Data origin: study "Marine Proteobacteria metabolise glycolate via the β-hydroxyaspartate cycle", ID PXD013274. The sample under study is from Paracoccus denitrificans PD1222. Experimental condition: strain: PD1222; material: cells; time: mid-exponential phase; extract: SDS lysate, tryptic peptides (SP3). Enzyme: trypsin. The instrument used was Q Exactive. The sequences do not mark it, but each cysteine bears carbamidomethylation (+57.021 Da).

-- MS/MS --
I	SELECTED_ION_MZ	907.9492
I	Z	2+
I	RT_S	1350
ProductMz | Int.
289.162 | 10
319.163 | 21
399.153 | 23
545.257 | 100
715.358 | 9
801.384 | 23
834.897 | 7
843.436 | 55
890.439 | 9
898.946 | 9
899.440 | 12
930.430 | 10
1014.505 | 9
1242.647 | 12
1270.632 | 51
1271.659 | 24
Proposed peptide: RQEGSKDEGLGLPEGDK, 90%
Mods: none
Precursor error: +1.8 ppm
Backbone bonds with an ion: 6 of 16
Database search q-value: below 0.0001
Taxon: Paracoccus denitrificans
Measured neutral mass: 1813.884 Da
Order not fixed by the main ion series: R1-D7, G9-L10, G11-L12, P13-E14, G15-D16
Matched peaks: y3 319.163 | y5 545.257 | y7 715.358 | y10 1014.505 | b7 801.384 | b8 930.430 | b12 1270.632 | b16²⁺ 834.897 | a12 1242.647 | precursor-H2O²⁺ 898.946 | precursor-NH3²⁺ 899.440 | int(PEGD) 399.153